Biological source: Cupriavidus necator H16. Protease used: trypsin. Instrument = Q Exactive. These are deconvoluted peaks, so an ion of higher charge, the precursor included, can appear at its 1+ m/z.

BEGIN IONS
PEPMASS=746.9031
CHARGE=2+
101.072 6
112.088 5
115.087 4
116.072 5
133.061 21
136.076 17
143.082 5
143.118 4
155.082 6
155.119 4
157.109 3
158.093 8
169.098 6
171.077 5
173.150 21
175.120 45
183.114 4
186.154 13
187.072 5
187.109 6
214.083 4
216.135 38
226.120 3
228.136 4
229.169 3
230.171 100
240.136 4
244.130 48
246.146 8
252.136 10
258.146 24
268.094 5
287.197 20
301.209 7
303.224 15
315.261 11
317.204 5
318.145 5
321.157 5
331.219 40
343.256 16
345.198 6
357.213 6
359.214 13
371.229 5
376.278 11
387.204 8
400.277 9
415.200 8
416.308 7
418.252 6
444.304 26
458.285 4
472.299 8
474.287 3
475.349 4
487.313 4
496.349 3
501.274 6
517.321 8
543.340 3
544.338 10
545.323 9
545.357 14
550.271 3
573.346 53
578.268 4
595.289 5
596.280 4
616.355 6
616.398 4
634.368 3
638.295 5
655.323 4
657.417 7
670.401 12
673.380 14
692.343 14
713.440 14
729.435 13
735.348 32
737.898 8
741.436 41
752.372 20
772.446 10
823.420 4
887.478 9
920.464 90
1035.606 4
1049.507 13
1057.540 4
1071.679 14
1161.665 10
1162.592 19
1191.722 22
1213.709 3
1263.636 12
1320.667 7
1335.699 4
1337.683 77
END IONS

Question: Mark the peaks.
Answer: 175.120: y1, 444.304: y3, 573.346: y4, 331.219: b1, 920.464: b6, 1049.507: b7, 1162.592: b8, 157.109: y1-H2O, 158.093: y1-NH3, 303.224: a1, 737.898: precursor-H2O^2, 112.088: imm. R-NH3, 230.171: whole tag

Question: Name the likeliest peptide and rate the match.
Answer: (tmt)-TETMLDELRR - 98%